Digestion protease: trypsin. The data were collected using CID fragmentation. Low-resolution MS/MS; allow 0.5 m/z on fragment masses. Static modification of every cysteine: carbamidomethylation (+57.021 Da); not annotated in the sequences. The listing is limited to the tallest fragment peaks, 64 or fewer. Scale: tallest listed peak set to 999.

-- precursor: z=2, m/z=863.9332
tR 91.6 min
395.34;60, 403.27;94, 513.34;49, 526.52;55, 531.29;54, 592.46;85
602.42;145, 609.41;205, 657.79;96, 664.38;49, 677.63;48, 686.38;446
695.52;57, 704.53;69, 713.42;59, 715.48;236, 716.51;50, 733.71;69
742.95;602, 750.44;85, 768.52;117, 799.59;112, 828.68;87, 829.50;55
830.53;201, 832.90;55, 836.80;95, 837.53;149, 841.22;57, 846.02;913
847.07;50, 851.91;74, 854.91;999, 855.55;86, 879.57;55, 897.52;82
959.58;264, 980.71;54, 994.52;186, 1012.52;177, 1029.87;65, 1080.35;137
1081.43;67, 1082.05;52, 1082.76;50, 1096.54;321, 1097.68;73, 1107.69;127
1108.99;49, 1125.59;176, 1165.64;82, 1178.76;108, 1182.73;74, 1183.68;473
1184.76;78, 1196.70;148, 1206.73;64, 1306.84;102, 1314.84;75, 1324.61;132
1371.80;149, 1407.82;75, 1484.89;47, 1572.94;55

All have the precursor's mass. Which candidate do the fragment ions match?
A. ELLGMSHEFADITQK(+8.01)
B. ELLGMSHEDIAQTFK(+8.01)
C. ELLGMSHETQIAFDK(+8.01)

B fits best. Totals of matched b and y ions: 15 for A, 24 for B and 15 for C.

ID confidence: confident
Assigned peaks: b4-H2O (395.34), y3 (403.27), y4-H2O (513.34), y4 (531.29), y10++ (592.46), y5 (602.42), y11++ (657.79), y12++ (686.38), b13++ (713.42), y6 (715.48), y6 isotope (716.51), y13++ (742.95), b7-H2O (750.44), b7 (768.52), y14++ (799.59), y7 (830.53), parent-H2O++ (854.91), b8-H2O (879.57), b8 (897.52), y8 (959.58), b9-H2O (994.52), b9 (1012.52), y9 (1096.54), b10 (1125.59), y10-H2O (1165.64), y10 (1183.68), y10 isotope (1184.76), b11 (1196.70), y11 (1314.84), b12 (1324.61), y12 (1371.80), b13-H2O (1407.82), y13 (1484.89), b14 (1572.94)